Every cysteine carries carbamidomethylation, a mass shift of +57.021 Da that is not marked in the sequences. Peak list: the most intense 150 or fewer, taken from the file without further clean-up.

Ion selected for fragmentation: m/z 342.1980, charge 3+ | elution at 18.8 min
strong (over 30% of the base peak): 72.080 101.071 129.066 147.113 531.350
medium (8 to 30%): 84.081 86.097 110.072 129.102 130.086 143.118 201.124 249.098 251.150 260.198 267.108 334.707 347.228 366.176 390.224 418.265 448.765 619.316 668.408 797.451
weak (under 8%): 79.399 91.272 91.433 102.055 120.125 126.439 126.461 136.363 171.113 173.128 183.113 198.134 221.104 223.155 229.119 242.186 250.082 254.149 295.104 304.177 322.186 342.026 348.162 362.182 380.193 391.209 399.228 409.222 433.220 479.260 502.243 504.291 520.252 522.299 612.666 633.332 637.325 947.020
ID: GAVEHLASLK (confidence 99%)
Mods: none
Chemical formula: C45H77N13O14
Error: +0.9 ppm
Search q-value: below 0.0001
Protein match: Tetratricopeptide repeat protein 15 (SMACR_01102, A0A8S8ZTX9)
Order not shown by the fragments: G1-A2
Fragment assignments:
101.071,a2
72.080,imm. V
531.350,y5
147.113,y1
129.066,b2
86.097,imm. L/I
129.102,y1-H2O
418.265,y4
130.086,y1-NH3
110.072,imm. H
201.124,y4-NH3 2+
668.408,y6
334.707,y6 2+
249.098,EH-H2O internal
84.081,imm. K-NH3
143.118,AV-CO internal
366.176,VEH internal
267.108,EH internal
797.451,y7
390.224,y7-H2O 2+
448.765,y8 2+
251.150,HL internal
347.228,y3
260.198,y2
229.119,VE internal
399.228,y7 2+
479.260,VEHL internal
102.055,imm. E
409.222,HLAS internal
380.193,EHL internal
223.155,HL-CO internal
362.182,EHL-H2O internal
322.186,HLA internal
242.186,y2-H2O
171.113,AV internal

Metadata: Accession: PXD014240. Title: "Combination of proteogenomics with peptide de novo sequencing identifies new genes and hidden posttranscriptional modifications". Derived from Sordaria macrospora. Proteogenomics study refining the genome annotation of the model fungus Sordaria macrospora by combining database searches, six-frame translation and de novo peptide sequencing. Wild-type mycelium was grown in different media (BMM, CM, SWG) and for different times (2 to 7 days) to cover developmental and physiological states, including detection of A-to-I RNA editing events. Sample conditions: strain: R19027 (wild type); genotype: wild type; genome: PRJNA391581; material: mycelium; time: 7 days; medium: BMM liquid medium; method: trypsin digestion, pH 8. Cleavage enzyme: trypsin.